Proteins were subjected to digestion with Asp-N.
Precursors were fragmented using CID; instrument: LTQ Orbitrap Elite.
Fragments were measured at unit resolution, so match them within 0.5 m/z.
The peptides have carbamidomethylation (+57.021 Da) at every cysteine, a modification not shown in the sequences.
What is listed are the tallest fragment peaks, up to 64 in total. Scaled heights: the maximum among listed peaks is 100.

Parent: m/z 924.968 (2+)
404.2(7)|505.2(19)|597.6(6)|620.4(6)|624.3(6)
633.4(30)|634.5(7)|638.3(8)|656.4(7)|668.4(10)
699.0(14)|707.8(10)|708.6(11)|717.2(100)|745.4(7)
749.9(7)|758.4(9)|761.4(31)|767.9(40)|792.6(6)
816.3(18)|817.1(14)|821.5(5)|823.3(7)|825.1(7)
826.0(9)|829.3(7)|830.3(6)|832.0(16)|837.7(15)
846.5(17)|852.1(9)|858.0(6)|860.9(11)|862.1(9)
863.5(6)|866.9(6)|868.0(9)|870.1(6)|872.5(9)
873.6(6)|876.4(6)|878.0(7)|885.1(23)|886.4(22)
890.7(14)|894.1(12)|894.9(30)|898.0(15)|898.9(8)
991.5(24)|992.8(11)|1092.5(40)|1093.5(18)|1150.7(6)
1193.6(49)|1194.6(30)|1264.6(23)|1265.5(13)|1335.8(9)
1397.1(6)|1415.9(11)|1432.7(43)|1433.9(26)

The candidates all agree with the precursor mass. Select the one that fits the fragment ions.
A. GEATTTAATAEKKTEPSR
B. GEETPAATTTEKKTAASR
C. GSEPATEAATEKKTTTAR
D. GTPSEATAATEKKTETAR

GEETPAATTTEKKTAASR, choice B.

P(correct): 0.99
Fragment annotation:
717.2 → y14(2+)
1193.6 → y11
1432.7 → y14
1092.5 → y10
767.9 → y15(2+)
761.4 → y7
633.4 → y6
1194.6 → y11+i
991.5 → y9
1264.6 → y12
505.2 → y5
1093.5 → y10+i
832.0 → y16(2+)
1265.5 → y12+i
668.4 → y13(2+)
707.8 → y14-H2O(2+)
872.5 → y8-H2O
1335.8 → y13
638.3 → b7-H2O
404.2 → y4
634.5 → y6+i
656.4 → b7
873.6 → y8-H2O+i